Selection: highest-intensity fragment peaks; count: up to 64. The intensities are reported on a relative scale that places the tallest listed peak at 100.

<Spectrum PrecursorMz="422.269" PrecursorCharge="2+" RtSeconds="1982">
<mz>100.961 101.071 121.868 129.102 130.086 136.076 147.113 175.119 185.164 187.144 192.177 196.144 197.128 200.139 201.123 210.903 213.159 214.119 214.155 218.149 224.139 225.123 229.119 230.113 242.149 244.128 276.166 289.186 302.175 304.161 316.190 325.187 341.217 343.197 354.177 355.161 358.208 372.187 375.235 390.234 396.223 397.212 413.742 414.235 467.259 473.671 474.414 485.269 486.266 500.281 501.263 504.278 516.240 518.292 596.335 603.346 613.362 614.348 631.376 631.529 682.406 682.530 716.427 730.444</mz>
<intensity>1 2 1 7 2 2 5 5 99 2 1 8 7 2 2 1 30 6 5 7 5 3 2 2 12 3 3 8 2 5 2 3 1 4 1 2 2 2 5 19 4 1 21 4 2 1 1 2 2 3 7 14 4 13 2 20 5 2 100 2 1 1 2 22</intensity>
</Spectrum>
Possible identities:
1. LVLQTAAK | confident
Modified residues: none
Chemical formula: C38H70N10O11
Monoisotopic mass: 842.5226 Da
Explained intensity: 71%
Cleavages seen: 7 of 7
Ion assignments: 147.113: y_1; 218.149: y_2; 289.186: y_3; 390.234: y_4; 518.292: y_5; 631.376: y_6; 316.190: y_6²⁺; 730.444: y_7; 213.159: b_2; 129.102: y_1-H2O; 130.086: y_1-NH3; 200.139: y_2-H2O; 201.123: y_2-NH3; 500.281: y_5-H2O; 501.263: y_5-NH3; 613.362: y_6-H2O; 614.348: y_6-NH3; 185.164: a_2; 214.155: internal LQ-CO; 230.113: internal QT; 242.149: internal LQ; 244.128: internal TAA; 325.187: internal LQT-H2O; 341.217: internal VLQ; 343.197: internal LQT; 372.187: internal QTAA; 414.235: internal LQTA; 101.071: Q immonium

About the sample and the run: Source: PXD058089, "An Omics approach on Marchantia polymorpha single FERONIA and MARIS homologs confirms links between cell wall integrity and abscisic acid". The sample analysed here came from Marchantia polymorpha. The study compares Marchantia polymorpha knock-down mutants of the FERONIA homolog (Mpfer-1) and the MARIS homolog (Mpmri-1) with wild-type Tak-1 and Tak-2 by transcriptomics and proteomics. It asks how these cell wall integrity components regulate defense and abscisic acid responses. The sample: run type: fraction series; material: thallus with rhizoids; pooled conditions: Tak-1, Tak-2, Mpfer-1, Mpmri-1; extract: strong cation exchange fractionation; fraction: SCX fraction 5. The peptides result from digestion with trypsin. Instrument used: Q Exactive Plus. Fragmentation used: HCD.